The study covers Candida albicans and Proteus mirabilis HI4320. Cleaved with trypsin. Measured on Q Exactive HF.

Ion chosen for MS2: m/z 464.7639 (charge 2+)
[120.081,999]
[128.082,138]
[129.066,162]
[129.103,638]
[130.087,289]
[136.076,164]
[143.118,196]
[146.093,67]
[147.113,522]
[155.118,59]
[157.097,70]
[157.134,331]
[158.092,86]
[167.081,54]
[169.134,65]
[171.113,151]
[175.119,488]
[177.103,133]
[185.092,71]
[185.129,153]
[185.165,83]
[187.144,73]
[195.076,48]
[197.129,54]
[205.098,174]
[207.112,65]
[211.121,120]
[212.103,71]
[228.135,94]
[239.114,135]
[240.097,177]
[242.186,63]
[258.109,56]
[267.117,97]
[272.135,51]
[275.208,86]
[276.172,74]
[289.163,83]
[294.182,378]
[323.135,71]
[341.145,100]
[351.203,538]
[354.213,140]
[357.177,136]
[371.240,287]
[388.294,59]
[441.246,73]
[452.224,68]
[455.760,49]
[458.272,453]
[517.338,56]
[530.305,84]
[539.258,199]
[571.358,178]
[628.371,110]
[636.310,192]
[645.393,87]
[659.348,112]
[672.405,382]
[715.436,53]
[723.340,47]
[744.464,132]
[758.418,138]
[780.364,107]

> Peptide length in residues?
Length: 8 residues.

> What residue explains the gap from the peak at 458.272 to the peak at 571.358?
Between the peaks lies a gap of 113.086, matching leucine or isoleucine (L/I), for which the residue mass is 113.084.

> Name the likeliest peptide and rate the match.
QQTLSPVR, almost certain

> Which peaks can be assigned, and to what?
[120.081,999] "n/a"
[128.082,138] "n/a"
[129.066,162] "n/a"
[129.103,638] "n/a"
[130.087,289] "n/a"
[136.076,164] "n/a"
[143.118,196] "n/a"
[146.093,67] "n/a"
[147.113,522] "n/a"
[155.118,59] "n/a"
[157.097,70] "n/a"
[157.134,331] "n/a"
[158.092,86] "y1-NH3"
[167.081,54] "n/a"
[169.134,65] "n/a"
[171.113,151] "n/a"
[175.119,488] "y1"
[177.103,133] "n/a"
[185.092,71] "n/a"
[185.129,153] "n/a"
[185.165,83] "n/a"
[187.144,73] "n/a"
[195.076,48] "n/a"
[197.129,54] "n/a"
[205.098,174] "n/a"
[207.112,65] "n/a"
[211.121,120] "n/a"
[212.103,71] "n/a"
[228.135,94] "n/a"
[239.114,135] "b2-H2O"
[240.097,177] "b2-NH3"
[242.186,63] "n/a"
[258.109,56] "n/a"
[267.117,97] "n/a"
[272.135,51] "n/a"
[275.208,86] "n/a"
[276.172,74] "n/a"
[289.163,83] "n/a"
[294.182,378] "n/a"
[323.135,71] "n/a"
[341.145,100] "b3-NH3"
[351.203,538] "n/a"
[354.213,140] "y3-NH3"
[357.177,136] "n/a"
[371.240,287] "y3"
[388.294,59] "n/a"
[441.246,73] "y4-NH3"
[452.224,68] "n/a"
[455.760,49] "parent-H2O++"
[458.272,453] "y4"
[517.338,56] "n/a"
[530.305,84] "n/a"
[539.258,199] "n/a"
[571.358,178] "y5"
[628.371,110] "n/a"
[636.310,192] "n/a"
[645.393,87] "n/a"
[659.348,112] "n/a"
[672.405,382] "y6"
[715.436,53] "n/a"
[723.340,47] "n/a"
[744.464,132] "n/a"
[758.418,138] "n/a"
[780.364,107] "n/a"
Apparently also in the isolation window: FGSPSYNR [z=2] - 205.098 [b2]; 289.163 [y2]; 452.224 [y3]; 539.258 [y4]; 636.310 [y5]; 723.340 [y6]; 780.364 [y7]